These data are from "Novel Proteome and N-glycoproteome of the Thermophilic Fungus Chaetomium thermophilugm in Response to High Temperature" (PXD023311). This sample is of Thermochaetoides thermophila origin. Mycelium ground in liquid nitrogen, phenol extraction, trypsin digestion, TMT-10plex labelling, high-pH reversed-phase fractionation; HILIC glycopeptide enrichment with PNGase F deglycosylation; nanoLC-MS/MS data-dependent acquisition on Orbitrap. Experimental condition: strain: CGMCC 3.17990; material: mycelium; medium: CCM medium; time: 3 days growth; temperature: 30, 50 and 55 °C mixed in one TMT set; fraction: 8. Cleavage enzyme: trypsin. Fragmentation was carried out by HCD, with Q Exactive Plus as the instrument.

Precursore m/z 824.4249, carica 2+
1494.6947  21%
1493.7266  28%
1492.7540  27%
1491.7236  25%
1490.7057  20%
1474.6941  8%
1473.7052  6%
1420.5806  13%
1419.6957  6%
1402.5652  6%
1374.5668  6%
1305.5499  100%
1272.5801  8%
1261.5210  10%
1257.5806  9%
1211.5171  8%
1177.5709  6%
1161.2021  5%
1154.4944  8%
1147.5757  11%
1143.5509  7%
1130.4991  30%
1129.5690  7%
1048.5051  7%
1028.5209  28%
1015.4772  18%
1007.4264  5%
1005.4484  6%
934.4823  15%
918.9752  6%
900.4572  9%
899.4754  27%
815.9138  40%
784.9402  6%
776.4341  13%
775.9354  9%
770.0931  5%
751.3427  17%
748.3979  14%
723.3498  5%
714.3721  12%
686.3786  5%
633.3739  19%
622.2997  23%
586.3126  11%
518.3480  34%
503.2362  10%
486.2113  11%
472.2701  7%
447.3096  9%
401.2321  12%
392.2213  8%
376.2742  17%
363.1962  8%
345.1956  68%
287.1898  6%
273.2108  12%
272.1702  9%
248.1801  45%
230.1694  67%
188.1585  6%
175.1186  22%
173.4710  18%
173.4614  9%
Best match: (tmt)-GNANQWDDAAK(tmt)
ID confidence: almost certain
Modifications: a TMT 6/10/11-plex tag on the N-terminus and a TMT 6/10/11-plex tag on K11; Calculated monoisotopic mass: 1646.8418 Da; Mass error: -4.0 ppm; Protein match: N-acetylmuramoyl-L-alanine amidase (CTHT_0004320, G0RZV3); Location: 158-168; Species: Chaetomium thermophilum; Observed mass: 1646.835 Da; Specificity: one end was not made by the enzyme; Order not shown by the fragments: none
Matched peaks: 230.17 -> tag ion | 287.19 -> b1 | 376.27 -> y1 | 401.23 -> b2 | 447.31 -> y2 | 472.27 -> b3 | 518.35 -> y3 | 586.31 -> b4 | 633.37 -> y4 | 686.38 -> a5 | 714.37 -> b5 | 748.40 -> y5 | 815.91 -> precursor-NH3++ | 900.46 -> b6 | 934.48 -> y6 | 1015.48 -> b7 | 1130.50 -> b8 | 1272.58 -> b10